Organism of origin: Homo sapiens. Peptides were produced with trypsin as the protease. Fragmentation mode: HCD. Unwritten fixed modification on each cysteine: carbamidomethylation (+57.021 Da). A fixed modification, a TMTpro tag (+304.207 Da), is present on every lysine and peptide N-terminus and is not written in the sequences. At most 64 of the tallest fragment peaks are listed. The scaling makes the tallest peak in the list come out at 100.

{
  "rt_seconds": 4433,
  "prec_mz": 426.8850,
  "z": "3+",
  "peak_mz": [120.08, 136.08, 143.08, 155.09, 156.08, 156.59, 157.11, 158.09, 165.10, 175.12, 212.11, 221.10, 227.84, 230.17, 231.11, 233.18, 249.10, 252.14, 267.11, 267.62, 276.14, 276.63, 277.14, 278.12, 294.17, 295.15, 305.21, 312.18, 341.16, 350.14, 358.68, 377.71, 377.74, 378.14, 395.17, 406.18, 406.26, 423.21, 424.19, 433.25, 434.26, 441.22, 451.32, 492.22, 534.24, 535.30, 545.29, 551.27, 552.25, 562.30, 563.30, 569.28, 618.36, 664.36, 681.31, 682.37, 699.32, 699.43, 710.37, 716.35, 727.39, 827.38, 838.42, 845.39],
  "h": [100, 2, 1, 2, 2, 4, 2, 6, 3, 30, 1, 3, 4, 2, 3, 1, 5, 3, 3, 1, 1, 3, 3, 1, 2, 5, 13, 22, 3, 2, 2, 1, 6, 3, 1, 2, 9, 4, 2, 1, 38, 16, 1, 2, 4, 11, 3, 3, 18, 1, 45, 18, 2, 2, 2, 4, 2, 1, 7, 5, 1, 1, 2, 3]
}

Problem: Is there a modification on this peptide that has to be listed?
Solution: No.

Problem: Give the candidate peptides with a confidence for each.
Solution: EEFQEHR
Conf.: almost certain

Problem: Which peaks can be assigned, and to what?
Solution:
120.08: immonium F
156.59: y2++
157.11: y1-H2O
158.09: y1-NH3
175.12: y1
212.11: y3-H2O++
249.10: int. EH-H2O
267.11: int. EH
276.14: y4-H2O++
276.63: y4-NH3++
294.17: y2-H2O
295.15: y2-NH3
305.21: cleaved tag
312.18: y2
358.68: y5++
395.17: int. QEH
406.26: a1
423.21: y3-H2O
424.19: y3-NH3
434.26: b1
441.22: y3
535.30: a2
545.29: b2-H2O
551.27: y4-H2O
552.25: y4-NH3
563.30: b2
569.28: y4
682.37: a3
699.32: y5-NH3
710.37: b3
716.35: y5
827.38: y6-H2O
838.42: b4
845.39: y6

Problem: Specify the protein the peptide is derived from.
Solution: tRNA (adenine(58)-N(1))-methyltransferase catalytic subunit TRMT61A (TRMT61A, Q96FX7), residues 146 to 152.

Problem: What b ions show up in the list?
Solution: b1, b2, b3 and b4.

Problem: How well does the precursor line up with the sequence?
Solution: The mass error is +0.5 ppm, as the calculated m/z is 426.8848.